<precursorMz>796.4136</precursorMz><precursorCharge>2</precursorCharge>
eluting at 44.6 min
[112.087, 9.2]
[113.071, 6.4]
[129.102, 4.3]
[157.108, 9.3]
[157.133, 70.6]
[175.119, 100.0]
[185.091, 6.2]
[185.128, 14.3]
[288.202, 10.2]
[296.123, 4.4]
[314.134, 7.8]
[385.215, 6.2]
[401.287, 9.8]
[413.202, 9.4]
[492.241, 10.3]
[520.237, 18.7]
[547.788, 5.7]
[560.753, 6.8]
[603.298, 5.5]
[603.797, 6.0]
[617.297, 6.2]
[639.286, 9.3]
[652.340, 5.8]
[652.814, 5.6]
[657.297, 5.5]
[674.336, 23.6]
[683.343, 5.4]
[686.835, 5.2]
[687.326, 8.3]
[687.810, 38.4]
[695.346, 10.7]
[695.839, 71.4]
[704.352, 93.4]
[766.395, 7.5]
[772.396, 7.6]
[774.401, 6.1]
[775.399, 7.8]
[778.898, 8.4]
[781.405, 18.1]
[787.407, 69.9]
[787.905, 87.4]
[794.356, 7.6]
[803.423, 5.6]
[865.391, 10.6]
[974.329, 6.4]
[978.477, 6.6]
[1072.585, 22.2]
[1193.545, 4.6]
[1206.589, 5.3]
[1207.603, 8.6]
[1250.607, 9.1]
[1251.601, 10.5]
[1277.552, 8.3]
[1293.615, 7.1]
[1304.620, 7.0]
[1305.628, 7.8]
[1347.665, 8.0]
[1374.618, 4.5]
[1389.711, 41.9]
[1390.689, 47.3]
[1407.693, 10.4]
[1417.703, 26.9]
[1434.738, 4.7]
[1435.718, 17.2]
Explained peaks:
112.087 immonium R-NH3
157.108 y1-H2O
157.133 a2
175.119 y1
185.091 int. PS
185.128 b2
288.202 y2
385.215 y3-NH3
492.241 a5
520.237 b5
603.298 y10-H2O++
603.797 y10-NH3++
652.340 y5
652.814 b12++
695.346 y12-H2O++
695.839 y12-NH3++
704.352 y12++
787.407 p-H2O++
787.905 p-NH3++
803.423 b8
1072.585 y9
1206.589 y10-NH3
1293.615 y11-NH3
1304.620 b12
1305.628 b12 isotope
1389.711 a13
1407.693 y12
1417.703 b13
Best hit: AIPSEVLAHSYNLR, carrying a sodium ion in place of a proton (+21.982 Da) at an undetermined site (confidence 0.40)
Neutral mass: 1590.813 Da

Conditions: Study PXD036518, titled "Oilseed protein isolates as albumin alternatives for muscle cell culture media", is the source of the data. Alkaline extraction (pH 12.5), acid precipitation (pH 4.5), resolubilization at pH 7.2, 3 kDa ultrafiltration; DTT/IAA, S-trap trypsin digestion; nanoLC C18 100-min gradient, Orbitrap Exploris 480 DDA. Recorded for this sample: organism: Glycine max; material: soybean protein isolate; extract: alkaline extraction, acid precipitation, soluble at pH 7.2, ultrafiltration 3 kDa. Protein cleavage by trypsin. Run on Orbitrap Exploris 480, fragmented with HCD.